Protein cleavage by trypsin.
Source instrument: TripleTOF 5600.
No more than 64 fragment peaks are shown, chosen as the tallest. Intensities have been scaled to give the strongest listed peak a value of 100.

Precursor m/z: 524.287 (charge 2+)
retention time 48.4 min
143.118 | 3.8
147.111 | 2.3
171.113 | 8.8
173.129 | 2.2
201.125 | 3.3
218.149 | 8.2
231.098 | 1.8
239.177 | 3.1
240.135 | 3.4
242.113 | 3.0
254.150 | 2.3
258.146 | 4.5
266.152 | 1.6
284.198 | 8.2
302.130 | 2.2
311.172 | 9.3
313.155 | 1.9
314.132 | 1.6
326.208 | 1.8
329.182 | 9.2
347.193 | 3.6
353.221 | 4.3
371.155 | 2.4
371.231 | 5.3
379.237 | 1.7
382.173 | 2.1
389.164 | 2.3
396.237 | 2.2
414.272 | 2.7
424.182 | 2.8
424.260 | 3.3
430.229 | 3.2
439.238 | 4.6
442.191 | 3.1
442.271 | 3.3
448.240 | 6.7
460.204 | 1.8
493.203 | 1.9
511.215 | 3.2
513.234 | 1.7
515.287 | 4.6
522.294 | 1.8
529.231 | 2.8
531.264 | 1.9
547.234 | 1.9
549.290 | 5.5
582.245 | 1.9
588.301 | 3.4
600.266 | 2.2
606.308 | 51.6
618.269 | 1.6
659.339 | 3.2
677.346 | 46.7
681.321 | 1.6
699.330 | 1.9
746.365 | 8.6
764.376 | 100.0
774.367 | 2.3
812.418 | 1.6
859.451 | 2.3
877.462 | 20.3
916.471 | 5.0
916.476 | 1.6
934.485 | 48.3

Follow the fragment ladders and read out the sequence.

At charge 2+, a precursor m/z of 524.287 gives a neutral mass of 1046.559 Da.

y ions in order from the C-terminus, measured from water plus a proton (19.018):
y1 147.111: +128.093 = K
y2 218.149: +71.038 = A
y3 347.193: +129.044 = E
y4 448.240: +101.047 = T
y5 549.290: +101.050 = T
y6 606.308: +57.018 = G
y7 677.346: +71.038 = A
y8 764.376: +87.030 = S
y9 877.462: +113.086 = L/I
y10 934.485: +57.023 = G
Last y ion to MH+: 113.08 = L/I

b ladder as read from the N-terminus, with a proton (1.007) as the base:
b2 171.113: +170.106 = a gap that could be A + V, or G + L/I
b3 284.198: +113.085 = L/I
b4 371.231: +87.033 = S
b5 442.271: +71.040 = A

LGLSAGTTEAK is the matched peptide, and its calculated mass is 1046.561 Da. Note that the steps do not separate L from I.

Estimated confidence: 99%
Ion assignments: {"147.111": "y1", "218.149": "y2", "347.193": "y3", "448.240": "y4", "549.290": "y5", "606.308": "y6", "677.346": "y7", "764.376": "y8", "877.462": "y9", "439.238": "y9^2", "934.485": "y10", "171.113": "b2", "284.198": "b3", "371.231": "b4", "442.271": "b5", "201.125": "y2-17", "329.182": "y3-18", "430.229": "y4-18", "588.301": "y6-18", "659.339": "y7-18", "746.365": "y8-18", "859.451": "y9-18", "916.476": "y10-18", "353.221": "b4-18", "424.260": "b5-18", "812.418": "b9-18", "143.118": "a2", "414.272": "a5", "515.287": "p-18^2", "231.098": "internal TE", "240.135": "internal GLS-18", "258.146": "internal GLS", "389.164": "internal GTTE"}